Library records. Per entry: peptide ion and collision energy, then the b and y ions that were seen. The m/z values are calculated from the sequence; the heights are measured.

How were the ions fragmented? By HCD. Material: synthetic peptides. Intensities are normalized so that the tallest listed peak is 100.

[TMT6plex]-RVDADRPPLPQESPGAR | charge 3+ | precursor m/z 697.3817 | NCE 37
175.119	71	y1
300.687	16	b3^2
303.178	2	y3
386.271	24	b1
393.719	22	b5^2
400.230	18	y4
421.212	20	y8^2
471.770	35	b6^2
485.340	4	b2
487.262	49	y5
568.822	4	b8^2
574.807	32	y11^2
600.367	46	b3
616.305	14	y6
625.364	12	b9^2
652.857	64	y12^2
737.920	8	b11^2
744.363	12	y7
745.889	63	y14^2
786.431	46	b5
802.441	30	b12^2
841.416	100	y8
845.957	18	b13^2
852.937	32	y16^2
922.994	26	b15^2
942.532	5	b6
954.500	7	y9
958.513	37	b16^2
1051.553	17	y10
1148.606	64	y11
1304.707	2	y12

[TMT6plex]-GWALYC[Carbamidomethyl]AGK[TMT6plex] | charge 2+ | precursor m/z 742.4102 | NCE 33
287.192	14	b1
376.276	100	y1
433.297	24	y2
473.271	13	b2
504.334	65	y3
544.308	34	b3
657.392	44	b4
664.365	38	y4
820.456	32	b5
827.428	52	y5
940.512	28	y6
1011.549	31	y7
1051.523	11	b7
1108.545	14	b8

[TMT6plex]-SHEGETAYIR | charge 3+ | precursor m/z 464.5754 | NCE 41
175.119	68	y1
227.634	45	b2^2
288.203	19	y2
292.156	29	b3^2
317.202	82	b1
320.666	38	b4^2
385.188	10	b5^2
435.711	2	b6^2
451.266	31	y3
454.261	100	b2
522.303	35	y4
583.304	11	b3
623.351	32	y5
640.325	8	b4
752.394	7	y6
769.368	4	b5
809.415	20	y7
870.415	1	b6
938.458	4	y8

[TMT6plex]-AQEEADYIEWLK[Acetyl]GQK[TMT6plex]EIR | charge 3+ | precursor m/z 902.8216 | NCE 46
175.119	40	y1
288.203	31	y2
301.207	47	b1
417.246	4	y3
429.266	38	b2
451.785	1	y5^2
558.308	37	b3
565.348	1	y7^2
687.351	35	b4
758.388	13	b5
774.503	3	y4
873.415	100	b6
902.562	2	y5
959.584	8	y6
1036.479	22	b7
1129.689	7	y7
1149.562	5	b8
1242.773	5	y8
1278.605	6	b9
1428.852	3	y9
1557.895	3	y10

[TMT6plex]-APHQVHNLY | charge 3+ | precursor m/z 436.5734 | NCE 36
182.081	12	y1
268.163	14	b3^2
295.165	3	y2
301.207	47	b1
332.192	100	b4^2
381.727	37	b5^2
398.260	20	b2
450.256	29	b6^2
535.319	47	b3
546.267	1	y4
663.378	43	b4
762.446	48	b5

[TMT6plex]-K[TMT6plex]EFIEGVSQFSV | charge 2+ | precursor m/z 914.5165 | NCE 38
118.086	3	y1
205.118	17	y2
352.187	4	y3
581.847	100	b6^2
587.428	14	b1
631.381	46	b7^2
674.897	36	b8^2
716.471	14	b2
738.927	20	b9^2
812.461	2	b10^2
863.539	14	b3
976.623	9	b4
1105.666	12	b5
1162.687	15	b6
1261.756	7	b7
1348.788	4	b8
1476.846	1	b9